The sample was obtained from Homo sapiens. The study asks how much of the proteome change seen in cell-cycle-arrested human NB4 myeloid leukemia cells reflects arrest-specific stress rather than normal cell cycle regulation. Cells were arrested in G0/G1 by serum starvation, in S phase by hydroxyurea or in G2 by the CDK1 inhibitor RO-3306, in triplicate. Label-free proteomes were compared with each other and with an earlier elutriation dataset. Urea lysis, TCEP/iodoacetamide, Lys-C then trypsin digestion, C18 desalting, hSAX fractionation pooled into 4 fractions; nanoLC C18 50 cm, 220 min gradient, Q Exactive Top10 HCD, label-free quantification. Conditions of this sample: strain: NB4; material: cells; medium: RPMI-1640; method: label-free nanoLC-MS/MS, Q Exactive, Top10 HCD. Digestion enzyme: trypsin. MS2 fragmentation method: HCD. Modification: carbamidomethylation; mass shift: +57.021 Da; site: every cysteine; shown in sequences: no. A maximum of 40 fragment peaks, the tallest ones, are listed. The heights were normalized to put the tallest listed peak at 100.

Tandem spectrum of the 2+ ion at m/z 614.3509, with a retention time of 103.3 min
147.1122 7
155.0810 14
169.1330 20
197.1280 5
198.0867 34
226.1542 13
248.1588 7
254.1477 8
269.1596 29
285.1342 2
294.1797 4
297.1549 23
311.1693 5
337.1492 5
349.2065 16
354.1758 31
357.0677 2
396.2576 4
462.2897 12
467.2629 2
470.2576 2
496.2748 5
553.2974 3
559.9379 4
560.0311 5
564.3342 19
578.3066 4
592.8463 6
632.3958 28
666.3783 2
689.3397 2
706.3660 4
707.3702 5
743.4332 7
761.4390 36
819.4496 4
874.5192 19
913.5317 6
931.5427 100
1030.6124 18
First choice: [Carbamyl]-GPVGLEGLLTTK (99%)
Mods: carbamylation on the N-terminus
Elemental formula: C54H94N14O18
Theoretical neutral mass: 1226.6871 Da
Error: +0.2 ppm
Intensity explained: 83%
Bonds covered: 10 of 11
Observed mass: 1226.687 Da
Order taken from the database: G7-L8
Peak assignments:
ion	m/z
y1 +K	147.1122
y2 +T	248.1588
y3 +T	349.2065
y4 +L	462.2897
y6 +GL	632.3958
y7 +E	761.4390
y8 +L	874.5192
y9 +G	931.5427
y10 +V	1030.6124
y11²⁺ +P	564.3342
b2 +[Carbamyl]-GP	198.0867
b3 +V	297.1549
b4 +G	354.1758
b5 +L	467.2629
y7-H2O	743.4332
y9-H2O	913.5317
a3	269.1596
internal PV-CO	169.1330
internal PV	197.1280
internal PVG	254.1477
internal PVGLE	496.2748
internal PVGLEG	553.2974